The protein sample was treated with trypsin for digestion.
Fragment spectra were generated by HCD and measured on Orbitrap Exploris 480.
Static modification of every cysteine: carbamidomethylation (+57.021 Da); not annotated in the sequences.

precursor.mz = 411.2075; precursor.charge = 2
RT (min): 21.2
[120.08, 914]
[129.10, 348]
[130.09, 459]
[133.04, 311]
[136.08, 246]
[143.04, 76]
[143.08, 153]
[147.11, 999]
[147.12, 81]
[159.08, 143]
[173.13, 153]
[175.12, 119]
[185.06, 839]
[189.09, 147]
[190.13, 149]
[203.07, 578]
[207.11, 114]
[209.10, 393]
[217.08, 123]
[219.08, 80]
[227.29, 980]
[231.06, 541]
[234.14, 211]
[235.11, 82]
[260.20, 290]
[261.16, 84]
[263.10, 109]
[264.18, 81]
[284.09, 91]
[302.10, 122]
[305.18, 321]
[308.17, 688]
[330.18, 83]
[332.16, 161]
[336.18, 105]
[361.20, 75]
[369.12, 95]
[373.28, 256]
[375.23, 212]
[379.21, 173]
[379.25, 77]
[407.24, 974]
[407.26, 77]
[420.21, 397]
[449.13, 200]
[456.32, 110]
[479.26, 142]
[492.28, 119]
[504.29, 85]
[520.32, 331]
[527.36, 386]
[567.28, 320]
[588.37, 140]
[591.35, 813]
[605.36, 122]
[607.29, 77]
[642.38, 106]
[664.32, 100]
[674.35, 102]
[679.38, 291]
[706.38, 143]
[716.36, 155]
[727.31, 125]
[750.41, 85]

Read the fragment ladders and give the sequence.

With m/z 411.2075 and charge 2+, the precursor has a neutral mass of 820.400 Da.

y ladder, starting at 19.018 for water plus a proton, read from the C-terminus:
y1 147.11: +128.09 = K
y2 260.20: +113.09 = L/I
y3 373.28: +113.08 = L/I
y4 520.32: +147.04 = M(+15.99)
y5 591.35: +71.03 = A
y6 706.38: +115.03 = D
What remains between the final y ion and the whole peptide (MH+)? 115.03 = D

We read the b series from the N-terminus, starting from a proton (1.007):
b2 231.06: +230.05 = perhaps D + D
b3 302.10: +71.04 = A
b4 449.13: +147.03 = M(+15.99)
End of the b ladder to MH+ - H2O: 354.27 = an open gap

The peptide in the match is DDAM(ox)LLK, at 820.400 Da by calculation. The mass differences alone cannot distinguish L from I.

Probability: 0.99
Fragment assignments: y1 +K 147.11, y2 +L 260.20, y3 +L 373.28, y4 +M(ox) 520.32, y5 +A 591.35, y6 +D 706.38, b2 +DD 231.06, b3 +A 302.10, b4 +M(ox) 449.13, y1-H2O 129.10, y1-NH3 130.09, y4-CH4SO 456.32, y5-CH4SO 527.36, y6-CH4SO 642.38, b3-H2O 284.09, a2 203.07, precursor-CH4SO++ 379.21, internal-AM(ox)L 332.16
Probable second peptide in the scan: AHVVPCFDASK/3 at m/z 410.87, with b2 209.10, y2 234.14, y3 305.18, b3 308.17, b4 407.24, y4 420.21, b5 504.29, y5 567.28, b6 664.32, y6 727.31